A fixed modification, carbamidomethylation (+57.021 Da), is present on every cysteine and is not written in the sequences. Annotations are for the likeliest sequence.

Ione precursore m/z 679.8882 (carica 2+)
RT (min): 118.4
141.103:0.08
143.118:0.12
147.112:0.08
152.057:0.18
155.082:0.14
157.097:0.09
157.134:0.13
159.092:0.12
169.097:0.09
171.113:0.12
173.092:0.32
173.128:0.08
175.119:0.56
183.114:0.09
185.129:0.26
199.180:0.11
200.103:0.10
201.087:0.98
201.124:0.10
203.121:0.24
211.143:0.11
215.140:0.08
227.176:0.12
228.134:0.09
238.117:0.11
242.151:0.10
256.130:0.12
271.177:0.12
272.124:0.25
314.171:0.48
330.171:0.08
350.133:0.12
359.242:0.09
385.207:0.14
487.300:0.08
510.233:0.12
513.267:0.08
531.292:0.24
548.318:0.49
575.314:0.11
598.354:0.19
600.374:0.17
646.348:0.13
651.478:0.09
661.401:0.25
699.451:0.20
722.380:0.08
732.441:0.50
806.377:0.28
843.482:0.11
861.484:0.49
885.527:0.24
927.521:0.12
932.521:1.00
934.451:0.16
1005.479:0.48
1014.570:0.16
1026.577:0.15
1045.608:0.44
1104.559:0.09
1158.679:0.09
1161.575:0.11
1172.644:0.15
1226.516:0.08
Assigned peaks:
175.119	y1 +R
548.318	y4 +PYI
661.401	y5 +L
732.441	y6 +A
861.484	y7 +E
932.521	y8 +A
1045.608	y9 +L
1158.679	y10 +I
201.087	b2 +AE
314.171	b3 +I
271.177	y2-NH3
531.292	y4-NH3
173.092	a2
157.134	internal LA-CO
185.129	internal LA
199.180	internal IL-CO
211.143	internal LP
227.176	internal IL
272.124	internal AEA
385.207	internal LAEA
Likeliest peptide: AEILAEALPYIR - confident
Modifications: none | Chemical formula: C63H103N15O18 | Precursor mass error: +1.0 ppm | Bond coverage: 8 of 11 | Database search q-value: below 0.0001 | Organism: Cupriavidus metallidurans | Measured neutral mass: 1357.762 Da | Residues whose order the peaks leave open: A1-E2, P9-I11

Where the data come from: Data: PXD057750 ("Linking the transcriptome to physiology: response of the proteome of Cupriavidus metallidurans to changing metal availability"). The sample derives from Cupriavidus metallidurans CH34. Conditions of this sample: medium: Tris-buffered mineral salt medium with sodium gluconate. Enzymatic digestion was performed using trypsin. Instrument = Orbitrap Exploris 480; fragmentation = HCD.